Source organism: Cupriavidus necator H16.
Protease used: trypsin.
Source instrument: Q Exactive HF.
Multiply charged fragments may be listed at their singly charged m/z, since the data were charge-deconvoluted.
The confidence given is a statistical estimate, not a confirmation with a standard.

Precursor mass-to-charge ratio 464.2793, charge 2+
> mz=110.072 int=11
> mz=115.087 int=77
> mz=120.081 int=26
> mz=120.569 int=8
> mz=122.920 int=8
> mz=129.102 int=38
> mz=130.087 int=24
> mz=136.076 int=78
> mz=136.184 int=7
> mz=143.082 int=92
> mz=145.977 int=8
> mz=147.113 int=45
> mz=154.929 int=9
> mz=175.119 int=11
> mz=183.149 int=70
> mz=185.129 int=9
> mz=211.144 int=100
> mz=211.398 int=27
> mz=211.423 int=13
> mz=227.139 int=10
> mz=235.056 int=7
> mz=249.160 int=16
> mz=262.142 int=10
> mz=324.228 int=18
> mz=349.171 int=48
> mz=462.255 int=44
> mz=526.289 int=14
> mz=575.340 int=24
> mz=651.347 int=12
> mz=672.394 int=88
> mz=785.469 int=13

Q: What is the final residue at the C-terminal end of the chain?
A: Lysine, symbol K.

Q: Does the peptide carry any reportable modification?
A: The answer is no.

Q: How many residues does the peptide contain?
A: Length: 9 residues.

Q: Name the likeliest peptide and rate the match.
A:
* AALPLLSDK (99%)

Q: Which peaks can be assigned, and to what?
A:
- 115.087: a2
- 129.102: y1-H2O
- 130.087: y1-NH3
- 143.082: b2
- 147.113: y1
- 183.149: int. LP-CO
- 185.129: int. AL
- 211.144: int. LP
- 262.142: y2
- 324.228: int. LPL
- 349.171: y3
- 462.255: y4
- 526.289: int. PLLSD
- 575.340: y5
- 672.394: y6
- 785.469: y7

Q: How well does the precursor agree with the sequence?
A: Compared with the calculated m/z (464.2791), the error amounts to +0.4 ppm.

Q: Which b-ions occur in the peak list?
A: b2.

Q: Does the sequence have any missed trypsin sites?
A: Missed sites: 0.

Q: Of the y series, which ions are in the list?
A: y1, y2, y3, y4, y5, y6 and y7.